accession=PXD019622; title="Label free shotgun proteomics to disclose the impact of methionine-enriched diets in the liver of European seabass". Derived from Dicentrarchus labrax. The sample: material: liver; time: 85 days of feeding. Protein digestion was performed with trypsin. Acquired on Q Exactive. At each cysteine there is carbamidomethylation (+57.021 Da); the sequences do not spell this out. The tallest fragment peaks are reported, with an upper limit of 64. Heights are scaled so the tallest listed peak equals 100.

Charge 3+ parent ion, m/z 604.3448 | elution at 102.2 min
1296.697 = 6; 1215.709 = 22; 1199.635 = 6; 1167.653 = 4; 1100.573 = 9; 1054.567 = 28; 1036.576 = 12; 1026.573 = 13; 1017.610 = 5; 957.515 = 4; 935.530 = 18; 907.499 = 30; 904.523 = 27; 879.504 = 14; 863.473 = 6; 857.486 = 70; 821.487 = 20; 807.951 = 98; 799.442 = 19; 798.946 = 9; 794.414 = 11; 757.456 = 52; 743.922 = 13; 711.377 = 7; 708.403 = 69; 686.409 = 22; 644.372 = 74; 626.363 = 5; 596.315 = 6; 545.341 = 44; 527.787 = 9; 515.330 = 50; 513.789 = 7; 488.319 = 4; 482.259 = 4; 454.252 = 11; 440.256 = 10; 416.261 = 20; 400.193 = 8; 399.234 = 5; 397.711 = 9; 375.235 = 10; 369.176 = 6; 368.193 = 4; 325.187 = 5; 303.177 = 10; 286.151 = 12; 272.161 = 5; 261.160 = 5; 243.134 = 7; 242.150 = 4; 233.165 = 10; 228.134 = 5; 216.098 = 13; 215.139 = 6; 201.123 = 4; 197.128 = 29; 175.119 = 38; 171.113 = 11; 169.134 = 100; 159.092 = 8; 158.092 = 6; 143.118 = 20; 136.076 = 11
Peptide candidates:
- PVQDRPTLFLEVIQR [99%]
PTMs: none | Elemental formula: C82H135N23O23 | Monoisotopic mass: 1810.0101 Da | Precursor error: +1.4 ppm | Share of listed intensity explained: 74% | Cleavages seen: 13 of 14 | Neutral mass: 1810.013 Da
Fragment matches: 175.119 = y1 +R | 303.177 = y2 +Q | 416.261 = y3 +I | 515.330 = y4 +V | 644.372 = y5 +E | 757.456 = y6 +L | 904.523 = y7 +F | 1017.610 = y8 +L | 1215.709 = y10 +PT | 686.409 = y11++ +R | 743.922 = y12++ +D | 807.951 = y13++ +Q | 857.486 = y14++ +V | 197.128 = b2 +PV | 325.187 = b3 +Q | 596.315 = b5 +DR | 794.414 = b7 +PT | 397.711 = b7++ | 907.499 = b8 +L | 454.252 = b8++ | 1054.567 = b9 +F | 527.787 = b9++ | 1167.653 = b10 +L | 1296.697 = b11 +E | 158.092 = y1-NH3 | 286.151 = y2-NH3 | 399.234 = y3-NH3 | 626.363 = y5-H2O | 798.946 = y13-H2O++ | 799.442 = y13-NH3++ | 169.134 = a2 | 879.504 = a8 | 1026.573 = a9 | 215.139 = TL internal | 228.134 = VQ internal | 233.165 = LF-CO internal | 242.150 = IQ internal | 243.134 = LE internal | 261.160 = LF internal | 400.193 = QDR internal